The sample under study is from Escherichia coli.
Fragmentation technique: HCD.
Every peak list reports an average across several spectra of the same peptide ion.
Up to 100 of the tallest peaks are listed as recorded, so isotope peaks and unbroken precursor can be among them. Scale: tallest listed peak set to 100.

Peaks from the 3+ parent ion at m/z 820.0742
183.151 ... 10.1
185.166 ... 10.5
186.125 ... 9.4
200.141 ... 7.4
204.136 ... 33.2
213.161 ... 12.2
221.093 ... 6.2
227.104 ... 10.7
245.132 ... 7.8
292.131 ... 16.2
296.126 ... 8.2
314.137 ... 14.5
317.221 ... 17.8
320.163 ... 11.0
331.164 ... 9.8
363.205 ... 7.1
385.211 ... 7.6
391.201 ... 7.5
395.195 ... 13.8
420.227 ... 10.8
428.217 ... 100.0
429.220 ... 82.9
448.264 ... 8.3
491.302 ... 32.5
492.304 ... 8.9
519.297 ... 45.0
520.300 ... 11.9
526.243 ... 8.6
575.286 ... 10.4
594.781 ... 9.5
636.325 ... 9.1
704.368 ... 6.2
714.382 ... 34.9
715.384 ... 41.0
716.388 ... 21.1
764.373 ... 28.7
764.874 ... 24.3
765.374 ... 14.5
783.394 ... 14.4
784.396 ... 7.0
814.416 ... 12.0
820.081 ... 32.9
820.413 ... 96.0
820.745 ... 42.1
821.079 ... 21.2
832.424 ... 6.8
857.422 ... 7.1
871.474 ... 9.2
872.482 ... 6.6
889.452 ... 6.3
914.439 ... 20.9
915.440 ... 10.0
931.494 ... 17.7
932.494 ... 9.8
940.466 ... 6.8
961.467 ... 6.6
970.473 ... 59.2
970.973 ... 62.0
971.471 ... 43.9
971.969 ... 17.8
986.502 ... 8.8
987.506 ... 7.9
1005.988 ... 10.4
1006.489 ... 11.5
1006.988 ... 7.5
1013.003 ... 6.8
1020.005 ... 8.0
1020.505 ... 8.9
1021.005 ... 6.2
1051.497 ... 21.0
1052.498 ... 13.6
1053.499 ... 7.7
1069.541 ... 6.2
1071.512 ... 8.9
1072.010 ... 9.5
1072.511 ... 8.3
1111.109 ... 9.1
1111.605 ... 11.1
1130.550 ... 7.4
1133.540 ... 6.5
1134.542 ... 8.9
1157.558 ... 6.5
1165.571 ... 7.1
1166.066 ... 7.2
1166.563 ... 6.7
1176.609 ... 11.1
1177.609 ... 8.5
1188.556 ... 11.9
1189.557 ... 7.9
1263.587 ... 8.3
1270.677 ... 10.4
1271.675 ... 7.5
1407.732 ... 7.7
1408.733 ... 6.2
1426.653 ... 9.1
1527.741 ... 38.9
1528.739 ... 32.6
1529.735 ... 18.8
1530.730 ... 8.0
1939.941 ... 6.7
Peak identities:
204.136 y2
317.221 y3
448.264 y4
636.325 y6
783.394 y7
914.439 y8
1051.497 y9
1188.556 y10
594.781 y10 2+
1527.741 y13
764.373 y13 2+
857.422 y15 2+
1939.941 y17
970.473 y17 2+
1020.005 y18 2+
1165.571 y21 2+
200.141 b2
420.227 b4
519.297 b5
832.424 b8
931.494 b9
1270.677 b12
1407.732 b13
704.368 b13 2+
940.466 b17 2+
1005.988 b18 2+
1071.512 b19 2+
186.125 y2-H2O
961.467 y17-H2O 2+
491.302 a5
820.081 precursor 3+
221.093 int. GY
227.104 int. PE
245.132 int. ML
292.131 int. AGY
296.126 int. PES-H2O
314.137 int. PES
320.163 int. GYV
391.201 int. AGYV
492.304 a5 13C
520.300 b5 13C
764.874 y13 2+ 13C
765.374 y13 2+ 13C2
784.396 y7 13C
915.440 y8 13C
932.494 b9 13C
970.973 y17 2+ 13C
971.471 y17 2+ 13C2
971.969 y17 2+ 13C3
1006.489 b18 2+ 13C
1006.988 b18 2+ 13C2
1020.505 y18 2+ 13C
1021.005 y18 2+ 13C2
1052.498 y9 13C
1053.499 y9 13C2
1072.010 b19 2+ 13C
1072.511 b19 2+ 13C2
1166.066 y21 2+ 13C
1166.563 y21 2+ 13C2
1189.557 y10 13C
1271.675 b12 13C
1408.733 b13 13C
1528.739 y13 13C
1529.735 y13 13C2
1530.730 y13 13C3
Putative IDs:
- KAGYVPESVPLEHHMFGMMLGK (very strong)
Chemical formula: C111H172N28O29S3 | Theoretical neutral mass: 2457.2007 Da | Bond coverage: 16 of 21 | Species: Escherichia coli